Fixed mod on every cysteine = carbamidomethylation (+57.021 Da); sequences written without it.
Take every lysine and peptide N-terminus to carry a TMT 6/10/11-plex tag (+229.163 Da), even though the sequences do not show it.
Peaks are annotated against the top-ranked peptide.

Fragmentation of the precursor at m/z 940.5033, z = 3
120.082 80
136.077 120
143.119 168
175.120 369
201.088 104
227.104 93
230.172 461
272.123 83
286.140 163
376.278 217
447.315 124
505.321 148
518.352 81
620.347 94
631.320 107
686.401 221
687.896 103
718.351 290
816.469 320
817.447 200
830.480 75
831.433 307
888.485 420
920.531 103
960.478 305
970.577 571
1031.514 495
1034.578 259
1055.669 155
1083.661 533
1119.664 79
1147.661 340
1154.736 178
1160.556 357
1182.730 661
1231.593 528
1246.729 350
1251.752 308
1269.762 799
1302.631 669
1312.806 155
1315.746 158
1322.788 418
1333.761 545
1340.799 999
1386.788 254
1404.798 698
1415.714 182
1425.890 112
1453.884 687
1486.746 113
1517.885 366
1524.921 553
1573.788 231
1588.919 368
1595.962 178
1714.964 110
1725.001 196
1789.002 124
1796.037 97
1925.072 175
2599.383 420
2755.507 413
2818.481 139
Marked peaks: 175.120 y1 | 201.088 internal-AE | 230.172 cleaved tag | 272.123 internal-AAE | 631.320 y6 | 718.351 y7 | 830.480 b12^2 | 831.433 y8 | 960.478 y9 | 970.577 b5-64 | 1031.514 y10 | 1034.578 b5 | 1083.661 b6-64 | 1119.664 a6 | 1147.661 b6 | 1160.556 y11 | 1182.730 b7-64 | 1231.593 y12 | 1246.729 b7 | 1269.762 b8-64 | 1302.631 y13 | 1315.746 b8-18 | 1333.761 b8 | 1340.799 b9-64 | 1386.788 b9-18 | 1404.798 b9 | 1415.714 y14 | 1453.884 b10-64 | 1486.746 y15 | 1517.885 b10 | 1524.921 b11-64 | 1573.788 y16 | 1588.919 b11 | 1595.962 b12-64 | 1725.001 b13-64 | 1789.002 b13 | 1796.037 b14-64 | 1925.072 b15-64
Best match: M(ox)NKGELVSAIAAEAELSNAAAER, 0.99
Formula: C113[13C]8H205N31[15N]2O41S | Monoisotopic mass: 2818.4901 Da | Precursor mass error: -0.7 ppm | Bonds covered: 14 of 22 | Neutral mass: 2818.488 Da | Stretches of unproven order: M1-E5, N18-E22

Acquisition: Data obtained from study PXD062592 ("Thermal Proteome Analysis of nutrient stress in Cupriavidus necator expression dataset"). Derived from Cupriavidus necator H16. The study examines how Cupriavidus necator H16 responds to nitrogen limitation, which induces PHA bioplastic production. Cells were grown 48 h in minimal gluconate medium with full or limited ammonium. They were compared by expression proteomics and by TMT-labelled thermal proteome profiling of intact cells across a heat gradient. Recorded for this sample: strain: H16; material: cells. Proteolytic enzyme: trypsin. Instrument = Q Exactive. Where isotope peaks gave a fragment's charge, it was converted to its singly charged m/z.